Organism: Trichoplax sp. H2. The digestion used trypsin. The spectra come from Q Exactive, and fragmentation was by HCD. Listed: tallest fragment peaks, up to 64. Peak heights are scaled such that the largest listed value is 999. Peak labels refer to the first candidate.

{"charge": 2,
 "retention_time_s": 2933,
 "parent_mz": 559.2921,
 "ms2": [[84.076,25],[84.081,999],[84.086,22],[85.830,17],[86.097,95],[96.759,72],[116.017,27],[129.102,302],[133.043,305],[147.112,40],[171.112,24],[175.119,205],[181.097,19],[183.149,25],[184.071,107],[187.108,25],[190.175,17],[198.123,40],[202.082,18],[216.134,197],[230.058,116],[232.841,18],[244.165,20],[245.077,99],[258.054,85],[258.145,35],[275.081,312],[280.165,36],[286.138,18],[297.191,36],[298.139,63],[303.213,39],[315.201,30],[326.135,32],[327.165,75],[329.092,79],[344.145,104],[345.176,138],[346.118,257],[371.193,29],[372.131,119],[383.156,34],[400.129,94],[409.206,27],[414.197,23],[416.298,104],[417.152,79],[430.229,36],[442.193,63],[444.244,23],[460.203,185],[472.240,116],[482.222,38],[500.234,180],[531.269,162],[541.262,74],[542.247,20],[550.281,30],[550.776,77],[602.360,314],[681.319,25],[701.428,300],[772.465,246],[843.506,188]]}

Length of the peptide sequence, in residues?
10 residues.

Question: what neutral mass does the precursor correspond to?
It comes to 1116.570 Da, via (m/z − 1.00728) × 2.

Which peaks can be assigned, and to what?
175.12 (y1+) | 303.21 (y2+) | 416.30 (y3+) | 602.36 (y5+) | 701.43 (y6+) | 772.47 (y7+) | 843.51 (y8+) | 275.08 (b2+) | 346.12 (b3+) | 417.15 (b4+) | 472.24 (b9++) | 258.05 (b2-NH3+) | 329.09 (b3-NH3+) | 400.13 (b4-NH3+) | 133.04 (a1+) | 550.28 (prec-H2O++) | 550.78 (prec-NH3++) | 171.11 (internal-AV) | 286.14 (internal-VAD) | 84.08 (immonium K-NH3) | 86.10 (immonium L/I)

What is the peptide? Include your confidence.
C(+57.02)NAAVADIKR
Conf.: 0.99